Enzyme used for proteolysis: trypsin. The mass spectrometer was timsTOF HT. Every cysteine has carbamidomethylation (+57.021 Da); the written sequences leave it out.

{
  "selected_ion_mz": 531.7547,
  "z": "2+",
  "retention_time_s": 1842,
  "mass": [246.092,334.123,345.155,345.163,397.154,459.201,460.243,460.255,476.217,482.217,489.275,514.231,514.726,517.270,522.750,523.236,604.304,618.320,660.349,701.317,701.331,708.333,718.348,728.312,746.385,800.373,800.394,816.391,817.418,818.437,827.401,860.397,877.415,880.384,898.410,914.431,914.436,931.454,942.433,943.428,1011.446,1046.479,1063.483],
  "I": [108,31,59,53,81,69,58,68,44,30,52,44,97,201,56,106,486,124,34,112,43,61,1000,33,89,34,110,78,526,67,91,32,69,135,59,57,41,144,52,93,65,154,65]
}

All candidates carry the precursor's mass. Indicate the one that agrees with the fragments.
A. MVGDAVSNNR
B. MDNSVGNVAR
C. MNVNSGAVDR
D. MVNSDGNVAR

Option: C; peptide: MNVNSGAVDR.

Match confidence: 99%
Peaks accounted for:
| m/z | ion |
|---|---|
| 460.255 | y4 |
| 517.270 | y5 |
| 604.304 | y6 |
| 718.348 | y7 |
| 817.418 | y8 |
| 931.454 | y9 |
| 246.092 | b2 |
| 345.155 | b3 |
| 459.201 | b4 |
| 701.317 | y7-NH3 |
| 800.394 | y8-NH3 |
| 914.431 | y9-NH3 |
| 522.750 | parent-H2O^2 |
| 523.236 | parent-NH3^2 |